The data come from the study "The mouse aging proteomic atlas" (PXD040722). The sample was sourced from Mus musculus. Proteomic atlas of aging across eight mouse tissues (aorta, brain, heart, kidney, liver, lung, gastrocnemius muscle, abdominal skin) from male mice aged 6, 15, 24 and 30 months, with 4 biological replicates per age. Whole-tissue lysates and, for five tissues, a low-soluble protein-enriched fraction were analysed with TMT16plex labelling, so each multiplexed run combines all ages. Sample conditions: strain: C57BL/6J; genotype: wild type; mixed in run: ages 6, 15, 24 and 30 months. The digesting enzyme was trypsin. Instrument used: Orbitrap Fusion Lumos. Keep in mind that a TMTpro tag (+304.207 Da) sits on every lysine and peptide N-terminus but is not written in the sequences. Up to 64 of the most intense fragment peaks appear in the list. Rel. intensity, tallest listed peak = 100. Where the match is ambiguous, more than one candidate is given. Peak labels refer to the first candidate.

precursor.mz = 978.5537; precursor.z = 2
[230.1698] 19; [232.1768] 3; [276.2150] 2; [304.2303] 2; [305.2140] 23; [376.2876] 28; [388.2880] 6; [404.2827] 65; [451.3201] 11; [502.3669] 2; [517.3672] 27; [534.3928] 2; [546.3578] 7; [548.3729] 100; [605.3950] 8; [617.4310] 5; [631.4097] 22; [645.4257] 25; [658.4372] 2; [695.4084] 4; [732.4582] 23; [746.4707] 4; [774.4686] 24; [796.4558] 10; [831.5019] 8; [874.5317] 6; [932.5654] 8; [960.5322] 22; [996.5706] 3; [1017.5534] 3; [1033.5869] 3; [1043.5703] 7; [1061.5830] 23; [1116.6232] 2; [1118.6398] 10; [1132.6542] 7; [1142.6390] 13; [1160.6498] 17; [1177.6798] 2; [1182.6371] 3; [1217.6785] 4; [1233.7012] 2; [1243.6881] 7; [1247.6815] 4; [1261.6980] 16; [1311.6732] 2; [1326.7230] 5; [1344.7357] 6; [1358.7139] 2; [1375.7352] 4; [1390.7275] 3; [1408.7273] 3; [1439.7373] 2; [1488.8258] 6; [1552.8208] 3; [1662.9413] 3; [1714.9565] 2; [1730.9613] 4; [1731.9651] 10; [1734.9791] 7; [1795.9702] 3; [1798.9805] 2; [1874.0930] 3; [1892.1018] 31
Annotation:
451.32	y1
548.37	y2
695.41	y3
796.46	y4
996.57	y6
1182.64	y8
1311.67	y9
1439.74	y10
1552.82	y11
404.28	b1
517.37	b2
645.43	b3
774.47	b4
960.53	b6
1061.58	b7
1160.65	b8
1261.70	b9
1408.73	b10
631.41	y3-CH4SO
732.46	y4-CH4SO
1118.64	y8-CH4SO
1247.68	y9-CH4SO
1375.74	y10-CH4SO
1488.83	y11-CH4SO
1043.57	b7-H2O
1142.64	b8-H2O
1243.69	b9-H2O
1344.74	b10-CH4SO
1390.73	b10-H2O
376.29	a1
617.43	a3
746.47	a4
1033.59	a7
1132.65	a8
1233.70	a9
305.21	cleaved tag
Proposed peptides:
1) VLQEGETVTM(+15.99)PK - 99%
PTMs: oxidation on M10; Chemical formula: C73[13C]14H148N16[15N]4O27S; Mass error: +1.7 ppm; Intensity explained: 77%; Backbone bonds with an ion: 10 of 11; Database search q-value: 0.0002; Protein: Glutathione hydrolase 1 proenzyme (Ggt1, Q60928); Residues: 200-211; Species: Mus musculus; Observed mass: 1955.093 Da